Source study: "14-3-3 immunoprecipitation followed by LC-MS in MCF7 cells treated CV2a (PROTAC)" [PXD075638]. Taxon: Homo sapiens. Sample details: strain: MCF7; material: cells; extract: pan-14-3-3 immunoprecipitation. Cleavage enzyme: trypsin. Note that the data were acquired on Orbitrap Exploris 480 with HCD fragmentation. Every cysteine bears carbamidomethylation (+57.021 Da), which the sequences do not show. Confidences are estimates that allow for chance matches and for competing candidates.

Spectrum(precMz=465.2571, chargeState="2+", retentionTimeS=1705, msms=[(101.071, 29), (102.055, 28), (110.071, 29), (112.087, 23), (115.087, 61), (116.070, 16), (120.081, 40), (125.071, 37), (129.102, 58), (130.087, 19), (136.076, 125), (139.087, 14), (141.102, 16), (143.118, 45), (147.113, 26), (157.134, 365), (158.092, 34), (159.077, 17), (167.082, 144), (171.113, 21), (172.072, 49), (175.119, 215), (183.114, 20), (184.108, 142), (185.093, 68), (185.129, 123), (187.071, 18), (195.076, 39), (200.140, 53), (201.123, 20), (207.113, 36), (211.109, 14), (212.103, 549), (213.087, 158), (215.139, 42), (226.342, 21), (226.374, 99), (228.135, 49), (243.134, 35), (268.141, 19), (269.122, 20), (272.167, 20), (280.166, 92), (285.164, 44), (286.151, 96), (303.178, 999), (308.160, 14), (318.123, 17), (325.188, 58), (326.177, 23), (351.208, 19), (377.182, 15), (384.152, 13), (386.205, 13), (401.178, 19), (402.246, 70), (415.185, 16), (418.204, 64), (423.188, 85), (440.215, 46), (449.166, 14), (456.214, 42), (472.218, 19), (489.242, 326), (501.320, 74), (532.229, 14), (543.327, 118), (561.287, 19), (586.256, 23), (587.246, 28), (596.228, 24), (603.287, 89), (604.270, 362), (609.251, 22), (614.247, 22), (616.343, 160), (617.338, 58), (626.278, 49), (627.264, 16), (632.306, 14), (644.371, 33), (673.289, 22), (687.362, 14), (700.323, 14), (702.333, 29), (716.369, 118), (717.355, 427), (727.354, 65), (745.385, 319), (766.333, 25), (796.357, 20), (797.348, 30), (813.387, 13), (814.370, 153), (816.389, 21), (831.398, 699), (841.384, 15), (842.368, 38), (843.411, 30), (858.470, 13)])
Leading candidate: ALEDVVQR
Estimated confidence: confident, 99%
Mods: none | Calculated mass: 928.4978 Da | Precursor mass error: +2.0 ppm | Intensity explained: 31% | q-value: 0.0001 | Protein match: Zinc finger protein 638 (ZNF638, Q14966) | Protein's organism: Homo sapiens | Observed mass: 928.500 Da
Fragment assignments:
- 101.071: imm. Q
- 102.055: imm. E
- 112.087: imm. R-NH3
- 157.134: a2
- 158.092: y1-NH3
- 175.119: y1
- 185.129: b2
- 286.151: y2-NH3
- 303.178: y2
- 402.246: y3
- 501.320: y4
- 616.343: y5
- 745.385: y6
- 858.470: y7